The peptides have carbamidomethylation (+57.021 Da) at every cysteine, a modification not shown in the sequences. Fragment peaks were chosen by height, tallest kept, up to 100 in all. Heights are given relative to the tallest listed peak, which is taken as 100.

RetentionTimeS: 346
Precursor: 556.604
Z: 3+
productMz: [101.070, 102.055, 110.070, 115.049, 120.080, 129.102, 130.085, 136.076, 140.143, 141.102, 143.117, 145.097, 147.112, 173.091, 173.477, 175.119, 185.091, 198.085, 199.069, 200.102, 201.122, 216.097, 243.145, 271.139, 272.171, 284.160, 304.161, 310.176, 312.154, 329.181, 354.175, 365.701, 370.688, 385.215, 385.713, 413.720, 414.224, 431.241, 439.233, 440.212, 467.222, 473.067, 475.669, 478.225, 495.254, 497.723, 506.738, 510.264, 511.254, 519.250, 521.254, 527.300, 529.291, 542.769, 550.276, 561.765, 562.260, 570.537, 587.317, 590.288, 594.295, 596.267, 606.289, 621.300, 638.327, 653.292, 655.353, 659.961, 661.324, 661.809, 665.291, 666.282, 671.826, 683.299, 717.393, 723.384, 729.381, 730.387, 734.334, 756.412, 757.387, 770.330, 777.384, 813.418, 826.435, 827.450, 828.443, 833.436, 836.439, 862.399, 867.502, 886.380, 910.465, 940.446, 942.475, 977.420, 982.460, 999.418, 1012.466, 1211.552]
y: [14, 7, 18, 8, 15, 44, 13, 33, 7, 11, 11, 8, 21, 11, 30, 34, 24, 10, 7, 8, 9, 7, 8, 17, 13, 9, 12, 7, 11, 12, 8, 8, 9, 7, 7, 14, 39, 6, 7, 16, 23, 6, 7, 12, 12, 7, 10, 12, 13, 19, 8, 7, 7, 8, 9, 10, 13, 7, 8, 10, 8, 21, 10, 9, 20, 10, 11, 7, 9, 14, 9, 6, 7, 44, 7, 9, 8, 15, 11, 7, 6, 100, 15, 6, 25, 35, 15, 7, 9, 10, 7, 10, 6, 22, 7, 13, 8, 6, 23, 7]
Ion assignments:
a1: 101.070
immonium E: 102.055
immonium Y: 136.076
y1: 175.119
b2-H2O: 198.085
b2-NH3: 199.069
b2: 216.097
y2: 304.161
b3-NH3: 312.154
b3: 329.181
b4-H2O: 439.233
b4-NH3: 440.212
y3: 467.222
y7++: 506.738
b5-H2O: 510.264
b5-NH3: 511.254
y8-H2O++: 561.765
y4: 596.267
y9++: 606.289
b6-H2O: 638.327
y5-H2O: 665.291
y5: 683.299
y6: 770.330
y7: 1012.466
Sequences that fit:
1. QSIQAQK[GG]SSEYER 0.99
Modified residues: a diglycine remnant of ubiquitin on K7
Formula: C68H110N22O27
Bond coverage: 10 of 12
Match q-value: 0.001
Species: Mus musculus
Specificity: one end was not made by the enzyme
Order not shown by the fragments: Q1-S2, A5-Q6

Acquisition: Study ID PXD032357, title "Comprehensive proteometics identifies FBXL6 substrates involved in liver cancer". The sample was obtained from Mus musculus. The study asks how FBXL6 overexpression in hepatocytes drives hepatocellular carcinoma by profiling ubiquitinated proteins. Liver tissues were compared: normal liver, tumour-adjacent tissue and HCC tumours from Fbxl6 LSL;Alb-Cre and Alb-Cre mice, with two replicates per tissue group. Conditions of this sample: material: liver tissue; health: hepatocellular carcinoma. Proteolytic enzyme: trypsin. Instrument: Orbitrap Fusion, HCD.